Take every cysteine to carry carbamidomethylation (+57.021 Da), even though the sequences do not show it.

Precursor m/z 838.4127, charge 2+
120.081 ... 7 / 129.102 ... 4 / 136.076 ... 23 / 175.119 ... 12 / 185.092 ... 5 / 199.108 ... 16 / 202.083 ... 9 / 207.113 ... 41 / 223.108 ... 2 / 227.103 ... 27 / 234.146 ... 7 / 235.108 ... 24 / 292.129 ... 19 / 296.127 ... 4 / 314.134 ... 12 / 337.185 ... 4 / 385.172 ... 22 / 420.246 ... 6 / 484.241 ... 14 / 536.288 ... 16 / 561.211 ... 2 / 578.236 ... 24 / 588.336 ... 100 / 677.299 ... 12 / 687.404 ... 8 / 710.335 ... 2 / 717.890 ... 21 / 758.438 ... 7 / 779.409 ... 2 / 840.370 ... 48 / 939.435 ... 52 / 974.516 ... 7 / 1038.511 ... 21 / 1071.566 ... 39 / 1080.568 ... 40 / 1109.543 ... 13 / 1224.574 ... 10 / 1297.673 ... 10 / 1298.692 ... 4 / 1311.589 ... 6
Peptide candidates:
1) SFGSPEPSEAVPASVSK - 0.99
PTMs: none | Monoisotopic mass: 1674.8101 Da | Precursor error: +0.5 ppm | Cleavages seen: 10 of 16 | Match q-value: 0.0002 | Observed mass: 1674.811 Da
Fragment annotation: 234.146 = y2 +SK, 420.246 = y4 +SV, 588.336 = y6 +PA, 687.404 = y7 +V, 758.438 = y8 +A, 974.516 = y10 +SE, 1071.566 = y11 +P, 536.288 = y11²⁺, 1297.673 = y13 +PE, 235.108 = b2 +SF, 292.129 = b3 +G, 129.102 = y1-H2O, 207.113 = a2, 185.092 = int SP, 199.108 = int PE-CO, 227.103 = int PE, 296.127 = int SPE-H2O, 314.134 = int SPE, 385.172 = int PSEA, 484.241 = int PSEAV, 120.081 = F immonium
Looks chimeric with: YSNSDAVVYVGCGER/2 at m/z 838.37, with 175.119 = y1, 578.236 = y5, 840.370 = y7, 939.435 = y8, 1038.511 = y9, 1109.543 = y10, 1224.574 = y11

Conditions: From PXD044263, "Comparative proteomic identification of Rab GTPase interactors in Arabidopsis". Sample origin: Arabidopsis thaliana. Conditions of this sample: strain: Col-0; material: roots; treatment: naphthyl acetic acid; dose: 5 µM; time: 3 days after treatment (17 days growth); medium: 0.3x Murashige and Skoog, 1% sucrose, liquid; extract: anti-GFP co-immunoprecipitation of crosslinked microsomes. Proteolytic enzyme: trypsin. The mass spectrometer used for acquisition was Q Exactive.